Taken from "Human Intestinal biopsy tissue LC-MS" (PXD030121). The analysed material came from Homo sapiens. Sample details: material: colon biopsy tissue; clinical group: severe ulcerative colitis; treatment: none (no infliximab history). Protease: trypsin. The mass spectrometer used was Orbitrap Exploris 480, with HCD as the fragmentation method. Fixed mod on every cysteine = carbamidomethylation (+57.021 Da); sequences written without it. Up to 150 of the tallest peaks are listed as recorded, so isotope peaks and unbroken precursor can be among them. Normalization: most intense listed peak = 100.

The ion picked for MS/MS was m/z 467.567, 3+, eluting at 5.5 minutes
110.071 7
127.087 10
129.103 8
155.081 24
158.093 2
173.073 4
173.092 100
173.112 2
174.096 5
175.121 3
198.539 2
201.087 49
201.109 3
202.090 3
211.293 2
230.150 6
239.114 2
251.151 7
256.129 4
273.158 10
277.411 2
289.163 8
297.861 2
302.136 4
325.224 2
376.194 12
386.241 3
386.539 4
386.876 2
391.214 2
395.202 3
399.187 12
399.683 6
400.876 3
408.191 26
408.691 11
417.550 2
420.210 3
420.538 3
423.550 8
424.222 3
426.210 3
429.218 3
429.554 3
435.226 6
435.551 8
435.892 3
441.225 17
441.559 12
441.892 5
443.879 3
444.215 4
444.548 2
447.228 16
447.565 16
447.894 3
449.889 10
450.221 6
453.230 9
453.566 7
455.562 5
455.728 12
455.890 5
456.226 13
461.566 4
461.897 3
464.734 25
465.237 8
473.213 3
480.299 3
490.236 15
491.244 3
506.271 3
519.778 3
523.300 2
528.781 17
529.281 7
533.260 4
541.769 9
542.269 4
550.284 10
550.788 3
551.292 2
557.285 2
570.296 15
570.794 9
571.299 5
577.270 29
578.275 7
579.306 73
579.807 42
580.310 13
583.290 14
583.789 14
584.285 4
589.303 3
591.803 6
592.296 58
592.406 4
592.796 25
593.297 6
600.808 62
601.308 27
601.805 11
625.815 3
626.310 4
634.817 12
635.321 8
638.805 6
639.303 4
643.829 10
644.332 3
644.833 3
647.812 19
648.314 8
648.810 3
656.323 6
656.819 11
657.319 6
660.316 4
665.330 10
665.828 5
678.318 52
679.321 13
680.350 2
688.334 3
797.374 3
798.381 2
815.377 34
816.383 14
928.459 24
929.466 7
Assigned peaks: {"175.12": "y1 +R", "289.16": "y3 +GG", "376.19": "y4 +S", "490.24": "y5 +N", "577.27": "y6 +S", "678.32": "y7 +T", "815.38": "y8 +H", "408.19": "y8 2+", "928.46": "y9 +L", "464.73": "y9 2+", "550.28": "y10 2+ +K[+43.0058]", "600.81": "y11 2+ +T", "400.88": "y11 3+", "665.33": "y12 2+ +E", "201.09": "b2 +AE", "302.14": "b3 +T", "158.09": "y1-NH3", "473.21": "y5-NH3", "399.19": "y8-H2O 2+", "399.68": "y8-NH3 2+", "455.73": "y9-H2O 2+", "541.77": "y10-NH3 2+", "591.80": "y11-H2O 2+", "592.30": "y11-NH3 2+", "656.32": "y12-H2O 2+", "656.82": "y12-NH3 2+", "447.23": "b8-H2O 2+", "173.09": "a2", "461.57": "precursor-H2O 3+", "239.11": "int(HT)", "251.15": "int(LH)", "273.16": "int(TK[+43.0058])", "386.24": "int(TK[+43.0058]L)", "523.30": "int(TK[+43.0058]LH)", "110.07": "imm(H)", "174.10": "a2 13C", "202.09": "b2 13C", "408.69": "y8 2+ 13C", "456.23": "y9-H2O 2+ 13C", "461.90": "precursor-H2O 3+ 13C", "465.24": "y9 2+ 13C", "491.24": "y5 13C", "542.27": "y10-NH3 2+ 13C", "550.79": "y10 2+ 13C", "551.29": "y10 2+ 13C2", "578.28": "y6 13C", "592.80": "y11-NH3 2+ 13C", "593.30": "y11-NH3 2+ 13C2", "601.31": "y11 2+ 13C", "601.81": "y11 2+ 13C2", "657.32": "y12-NH3 2+ 13C", "665.83": "y12 2+ 13C", "679.32": "y7 13C", "816.38": "y8 13C", "929.47": "y9 13C"}
Likeliest peptide: AETK[+43.0058]LHTSNSGGR 0.90
Modified residues: carbamylation on K4
Chemical formula: C55H93N21O22
Theoretical neutral mass: 1399.6804 Da
Intensity explained: 59%
Bonds covered: 11 of 12
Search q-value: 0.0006
Protein match: Marginal zone B- and B1-cell-specific protein (MZB1, Q8WU39)
Protein positions: 67-79
Precursor neutral mass: 1399.679 Da